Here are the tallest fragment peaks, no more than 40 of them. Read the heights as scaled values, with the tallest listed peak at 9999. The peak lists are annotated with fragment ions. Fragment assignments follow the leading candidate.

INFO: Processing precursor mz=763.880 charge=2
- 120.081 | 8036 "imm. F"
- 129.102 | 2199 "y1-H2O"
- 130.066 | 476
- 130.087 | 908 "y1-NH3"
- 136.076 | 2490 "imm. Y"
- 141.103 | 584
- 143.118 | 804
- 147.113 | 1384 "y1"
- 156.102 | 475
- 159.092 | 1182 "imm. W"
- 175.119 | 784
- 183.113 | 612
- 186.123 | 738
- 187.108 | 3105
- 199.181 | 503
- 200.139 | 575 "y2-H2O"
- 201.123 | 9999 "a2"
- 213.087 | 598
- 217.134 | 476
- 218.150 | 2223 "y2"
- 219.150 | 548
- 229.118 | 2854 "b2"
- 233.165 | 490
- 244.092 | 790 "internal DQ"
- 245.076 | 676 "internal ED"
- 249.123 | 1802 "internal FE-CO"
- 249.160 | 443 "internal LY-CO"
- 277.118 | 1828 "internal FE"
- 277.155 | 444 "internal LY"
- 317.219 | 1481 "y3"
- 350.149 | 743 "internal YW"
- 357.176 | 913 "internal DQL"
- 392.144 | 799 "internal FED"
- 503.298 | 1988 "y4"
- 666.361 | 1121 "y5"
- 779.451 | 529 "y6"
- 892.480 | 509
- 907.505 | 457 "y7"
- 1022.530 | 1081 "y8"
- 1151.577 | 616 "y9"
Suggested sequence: DIFEDQLYWVAK, 0.99
Modifications: none
Calculated monoisotopic mass: 1525.7453 Da
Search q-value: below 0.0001
Taxon: Mus musculus

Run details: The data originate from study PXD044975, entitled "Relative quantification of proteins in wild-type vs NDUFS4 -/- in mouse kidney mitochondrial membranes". Sample origin: Mus musculus. The sample: material: kidney mitochondrial membranes; genotype: wild type; health: healthy; time: age 4-5 weeks. enzyme=trypsin. Instrument = Q Exactive HF; fragmentation = HCD.